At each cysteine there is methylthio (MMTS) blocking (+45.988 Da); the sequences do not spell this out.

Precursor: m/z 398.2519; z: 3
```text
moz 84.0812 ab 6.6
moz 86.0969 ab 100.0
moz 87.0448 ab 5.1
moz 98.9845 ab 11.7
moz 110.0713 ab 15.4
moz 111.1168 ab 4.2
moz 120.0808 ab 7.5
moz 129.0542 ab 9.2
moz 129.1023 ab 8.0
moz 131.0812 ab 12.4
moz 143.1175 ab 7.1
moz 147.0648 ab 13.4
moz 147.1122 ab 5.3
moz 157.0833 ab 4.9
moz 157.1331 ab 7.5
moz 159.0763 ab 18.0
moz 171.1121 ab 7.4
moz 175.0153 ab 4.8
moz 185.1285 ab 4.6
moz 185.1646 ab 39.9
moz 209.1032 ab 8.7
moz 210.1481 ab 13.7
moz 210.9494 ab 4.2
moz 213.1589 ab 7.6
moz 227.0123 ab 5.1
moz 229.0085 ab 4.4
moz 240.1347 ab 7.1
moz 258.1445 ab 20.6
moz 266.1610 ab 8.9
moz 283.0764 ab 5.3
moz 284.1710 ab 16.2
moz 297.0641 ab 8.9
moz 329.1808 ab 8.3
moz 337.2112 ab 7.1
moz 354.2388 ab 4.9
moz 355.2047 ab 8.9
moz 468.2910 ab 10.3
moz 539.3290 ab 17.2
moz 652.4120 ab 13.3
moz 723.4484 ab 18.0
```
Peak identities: y1 +K at 147.1122 | y2 +H at 284.1710 | y3 +A at 355.2047 | y4 +L at 468.2910 | y5 +A at 539.3290 | y6 +I at 652.4120 | y7 +A at 723.4484 | b2 +LV at 213.1589 | y1-H2O at 129.1023 | y2-H2O at 266.1610 | a2 at 185.1646 | int SA-CO at 131.0812 | int AV-CO at 143.1175 | int AI-CO at 157.1331 | int SA at 159.0763 | int AV at 171.1121 | int AI at 185.1285 | int AH at 209.1032 | int VSA-H2O at 240.1347 | int VSA at 258.1445 | int SAVA at 329.1808 | imm. K-NH3 at 84.0812 | imm. L/I at 86.0969 | imm. H at 110.0713
Best match: LVSAVAIALAHK (firm, 99%)
PTMs: none
Chemical formula: C55H97N15O14
Calculated monoisotopic mass: 1191.7339 Da
Bonds covered: 8 of 11
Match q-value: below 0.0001
Protein's organism: Homo sapiens
Order taken from the database: L1-V2, S3-V5

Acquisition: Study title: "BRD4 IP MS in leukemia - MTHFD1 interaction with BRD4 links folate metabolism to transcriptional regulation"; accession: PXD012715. The origin of the sample is Homo sapiens. Sample details: material: nuclear extract of leukemia cells; extract: BRD4 immunopurification, on-bead digest. For digestion, trypsin was used. The measurements used Q Exactive as the mass spectrometer and HCD for fragmentation.